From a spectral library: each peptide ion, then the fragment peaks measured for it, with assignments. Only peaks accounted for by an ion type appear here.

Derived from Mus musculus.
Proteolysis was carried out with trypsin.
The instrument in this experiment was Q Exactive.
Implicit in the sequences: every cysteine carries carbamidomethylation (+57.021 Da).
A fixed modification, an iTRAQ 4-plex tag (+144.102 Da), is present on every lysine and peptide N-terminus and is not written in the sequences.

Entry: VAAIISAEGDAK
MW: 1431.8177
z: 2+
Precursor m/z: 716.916
#m/z  int  assignment
145.1080  29.1  tag ion
201.0870  3.0  internal AE
216.1820  8.5  a1
244.1770  14.2  b1
256.1650  2.8  internal AAI
287.2190  2.0  a2
291.2150  34.7  y1
315.2140  21.1  b2
358.2570  14.3  a3
362.2520  85.6  y2
386.2520  100.0  b3
471.3410  11.9  a4
477.2790  6.4  y3
499.3360  35.3  b4
534.3000  20.3  y4
612.4200  5.9  b5
645.3330  4.8  y5-H2O
663.3430  11.7  y5
681.4420  3.2  b6-H2O
699.4530  2.3  b6
734.3810  12.0  y6
803.4010  4.2  y7-H2O
821.4130  29.6  y7
916.4860  3.4  y8-H2O
934.4970  22.9  y8
1047.5820  8.6  y9
1118.6169  4.4  y10
1189.6560  7.4  y11
P(correct): 99%

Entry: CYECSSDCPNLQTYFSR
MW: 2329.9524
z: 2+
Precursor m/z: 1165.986
#m/z  int  assignment
136.0760  13.9  Y immonium
145.1080  20.2  tag ion
175.1190  31.0  y1
212.1030  25.3  internal PN
237.1230  9.0  internal TY-CO
265.1180  9.7  internal TY
277.1450  67.7  a1
305.1390  100.0  b1
325.1870  15.0  internal PNL
372.1350  9.8  internal CPN
392.1930  10.4  y3-NH3
409.2210  15.7  y3
440.2100  15.0  a2
453.2450  12.9  internal PNLQ
468.2020  24.3  b2
569.2530  15.9  a3
572.2820  16.8  y4
597.2450  54.5  b3
673.3290  22.1  y5
729.2840  14.9  a4
757.2790  17.6  b4
801.3900  14.6  y6
914.4750  9.6  y7
1046.3600  21.9  b7
1125.5670  29.8  y9
1285.5980  41.9  y10
P(correct): 99%

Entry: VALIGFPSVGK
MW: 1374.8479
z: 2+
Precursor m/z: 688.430
#m/z  int  assignment
120.0810  49.2  F immonium
145.1080  61.9  tag ion
216.1820  12.5  a1
244.1770  20.9  b1
291.2150  100.0  y1
315.2150  35.3  b2
348.2360  32.6  y2
389.1810  10.3  internal GFPS
400.3040  28.9  a3
428.2990  64.1  b3
447.3060  11.4  y3
598.4070  13.9  b5
631.3900  56.9  y5
778.4590  11.1  y6
835.4800  17.2  y7
P(correct): 99%

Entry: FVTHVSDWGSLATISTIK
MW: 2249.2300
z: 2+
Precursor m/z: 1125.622
#m/z  int  assignment
110.0710  27.1  H immonium
120.0810  13.0  F immonium
145.1080  57.2  tag ion
239.1140  28.2  internal TH
291.2140  84.2  y1
292.1770  53.6  b1
338.1810  15.0  internal VTH
391.2460  51.0  b2
404.2990  50.3  y2
446.1670  13.2  internal SDWG
474.2840  100.0  b3-H2O
492.2940  58.7  b3
505.3460  34.7  y3
592.3800  70.4  y4
601.3580  46.1  a4
611.3430  27.6  b4-H2O
629.3540  44.4  b4
728.4180  15.2  b5
806.5130  23.5  y6
930.4750  23.9  b7
P(correct): 99%

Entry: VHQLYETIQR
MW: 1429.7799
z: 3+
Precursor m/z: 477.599
#m/z  int  assignment
101.0710  20.6  Q immonium
110.0710  48.7  H immonium
136.0760  70.7  Y immonium
145.1090  100.0  tag ion
175.1190  63.8  y1
255.1520  41.9  b3 2+
286.1520  34.4  y2-NH3
303.1780  14.3  y2
381.2370  30.8  b2
416.2610  14.1  y3
509.2960  33.1  b3
517.3100  40.5  y4
628.3420  15.6  y5-H2O
646.3530  39.6  y5
809.4230  32.5  y6
P(correct): 99%

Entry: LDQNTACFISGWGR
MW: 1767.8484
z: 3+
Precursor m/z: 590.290
#m/z  int  assignment
120.0810  69.8  F immonium
133.0430  27.6  C(cam) immonium
145.1090  29.1  tag ion
158.0930  12.6  y1-NH3
159.0920  28.3  W immonium
175.1190  33.4  y1
232.1400  12.6  y2
373.2200  22.9  b2
418.2230  17.4  y3
475.2410  29.7  y4
501.2790  29.9  b3
562.2730  100.0  y5
615.3220  40.3  b4
675.3580  48.4  y6
698.3600  27.5  b5-H2O
716.3690  23.8  b5
769.3970  12.9  b6-H2O
787.4070  27.9  b6
822.4260  38.8  y7
947.4380  13.3  b7
982.4560  42.8  y8
P(correct): 99%